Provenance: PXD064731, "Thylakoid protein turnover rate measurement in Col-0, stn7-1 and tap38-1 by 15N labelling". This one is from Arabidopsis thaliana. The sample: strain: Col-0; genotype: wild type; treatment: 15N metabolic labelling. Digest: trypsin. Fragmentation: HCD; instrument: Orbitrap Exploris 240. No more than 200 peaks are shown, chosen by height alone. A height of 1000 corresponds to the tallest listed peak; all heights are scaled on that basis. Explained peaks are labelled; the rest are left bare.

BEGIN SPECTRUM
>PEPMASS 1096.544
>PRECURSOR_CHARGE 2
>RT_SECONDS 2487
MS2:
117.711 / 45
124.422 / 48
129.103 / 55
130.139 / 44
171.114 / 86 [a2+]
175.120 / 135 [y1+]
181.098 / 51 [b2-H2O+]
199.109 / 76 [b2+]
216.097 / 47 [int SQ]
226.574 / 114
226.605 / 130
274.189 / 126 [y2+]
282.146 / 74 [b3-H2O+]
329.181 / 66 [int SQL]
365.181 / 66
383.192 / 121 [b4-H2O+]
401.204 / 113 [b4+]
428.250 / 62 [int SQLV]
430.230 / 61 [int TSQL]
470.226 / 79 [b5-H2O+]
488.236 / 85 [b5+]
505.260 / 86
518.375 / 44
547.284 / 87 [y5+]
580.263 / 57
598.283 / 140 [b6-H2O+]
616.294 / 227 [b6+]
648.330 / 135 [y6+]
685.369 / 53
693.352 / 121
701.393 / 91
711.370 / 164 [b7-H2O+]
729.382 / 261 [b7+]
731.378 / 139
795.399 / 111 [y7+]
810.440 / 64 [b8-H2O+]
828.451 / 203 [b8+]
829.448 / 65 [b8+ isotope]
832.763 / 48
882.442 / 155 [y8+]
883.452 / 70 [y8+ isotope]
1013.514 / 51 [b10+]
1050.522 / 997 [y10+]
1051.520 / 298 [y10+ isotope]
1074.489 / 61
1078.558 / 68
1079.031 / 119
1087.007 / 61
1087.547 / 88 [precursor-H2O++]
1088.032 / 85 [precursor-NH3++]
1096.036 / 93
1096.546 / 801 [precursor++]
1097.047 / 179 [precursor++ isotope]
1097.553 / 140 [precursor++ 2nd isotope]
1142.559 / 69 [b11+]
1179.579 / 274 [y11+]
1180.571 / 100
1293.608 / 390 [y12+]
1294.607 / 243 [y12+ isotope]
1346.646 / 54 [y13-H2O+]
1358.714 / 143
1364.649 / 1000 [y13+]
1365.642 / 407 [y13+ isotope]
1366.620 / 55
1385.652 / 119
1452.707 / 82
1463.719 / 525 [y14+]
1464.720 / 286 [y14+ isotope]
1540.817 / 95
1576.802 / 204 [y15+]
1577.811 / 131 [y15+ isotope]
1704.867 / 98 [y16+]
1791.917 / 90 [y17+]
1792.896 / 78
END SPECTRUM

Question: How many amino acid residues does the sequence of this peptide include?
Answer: 21 residues.

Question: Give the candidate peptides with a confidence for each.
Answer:
* PTTTSQLVANEPASFTGSEVR, probability 99%

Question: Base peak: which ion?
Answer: The peak at m/z 1364.649 is assigned to y13+, which represents the last 13 residues (ANEPASFTGSEVR), charge 1+.

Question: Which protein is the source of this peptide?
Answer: Probable mitochondrial-processing peptidase subunit beta, mitochondrial (MPPbeta, Q42290), residues 307 to 327; the same sequence is also encoded elsewhere (other genes: 1).

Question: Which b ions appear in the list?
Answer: b2, b4, b5, b6, b7, b8, b10 and b11.